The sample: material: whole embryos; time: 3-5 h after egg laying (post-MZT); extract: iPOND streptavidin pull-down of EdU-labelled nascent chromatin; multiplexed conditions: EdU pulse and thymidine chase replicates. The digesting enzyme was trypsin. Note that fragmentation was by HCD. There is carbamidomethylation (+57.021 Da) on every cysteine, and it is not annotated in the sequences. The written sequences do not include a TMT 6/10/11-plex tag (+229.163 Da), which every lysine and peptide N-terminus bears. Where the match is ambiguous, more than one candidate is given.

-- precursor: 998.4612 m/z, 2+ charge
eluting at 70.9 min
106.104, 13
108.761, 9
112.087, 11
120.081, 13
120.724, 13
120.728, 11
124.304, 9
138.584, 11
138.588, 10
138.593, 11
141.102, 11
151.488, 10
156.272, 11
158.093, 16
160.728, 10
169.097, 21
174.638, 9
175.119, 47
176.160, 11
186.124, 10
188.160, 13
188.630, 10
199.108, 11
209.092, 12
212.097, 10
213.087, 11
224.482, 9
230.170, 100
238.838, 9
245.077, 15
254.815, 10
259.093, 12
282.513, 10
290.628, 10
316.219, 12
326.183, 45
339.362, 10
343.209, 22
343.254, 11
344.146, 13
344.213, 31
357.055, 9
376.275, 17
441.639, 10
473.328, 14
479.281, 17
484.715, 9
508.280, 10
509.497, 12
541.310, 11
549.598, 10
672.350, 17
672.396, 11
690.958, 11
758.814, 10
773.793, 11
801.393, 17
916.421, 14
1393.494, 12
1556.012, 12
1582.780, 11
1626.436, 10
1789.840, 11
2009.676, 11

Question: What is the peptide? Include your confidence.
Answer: NYTEDLDDEMPTPAR - 99%

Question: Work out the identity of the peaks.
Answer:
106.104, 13 ?
108.761, 9 ?
112.087, 11 immonium R-NH3
120.081, 13 ?
120.724, 13 ?
120.728, 11 ?
124.304, 9 ?
138.584, 11 ?
138.588, 10 ?
138.593, 11 ?
141.102, 11 ?
151.488, 10 ?
156.272, 11 ?
158.093, 16 y1-NH3
160.728, 10 ?
169.097, 21 ?
174.638, 9 ?
175.119, 47 y1
176.160, 11 ?
186.124, 10 ?
188.160, 13 ?
188.630, 10 ?
199.108, 11 ?
209.092, 12 ?
212.097, 10 ?
213.087, 11 ?
224.482, 9 ?
230.170, 100 tag ion
238.838, 9 ?
245.077, 15 ?
254.815, 10 ?
259.093, 12 ?
282.513, 10 ?
290.628, 10 ?
316.219, 12 a1
326.183, 45 y3-NH3
339.362, 10 ?
343.209, 22 y3
343.254, 11 ?
344.146, 13 internal DLD
344.213, 31 b1
357.055, 9 ?
376.275, 17 ?
441.639, 10 ?
473.328, 14 ?
479.281, 17 a2
484.715, 9 ?
508.280, 10 ?
509.497, 12 ?
541.310, 11 y5
549.598, 10 ?
672.350, 17 y6
672.396, 11 ?
690.958, 11 ?
758.814, 10 ?
773.793, 11 ?
801.393, 17 y7
916.421, 14 y8
1393.494, 12 ?
1556.012, 12 ?
1582.780, 11 ?
1626.436, 10 ?
1789.840, 11 ?
2009.676, 11 ?

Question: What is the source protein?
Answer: Titin (clone 1.14, B7Z0I8), residues 3226 to 3240; the same sequence is also encoded elsewhere (other genes: 1).

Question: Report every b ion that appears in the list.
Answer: b1.

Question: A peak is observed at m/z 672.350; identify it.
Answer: m/z: 672.350 | Ion: y6 | Description: the last 6 residues (MPTPAR), charge 1+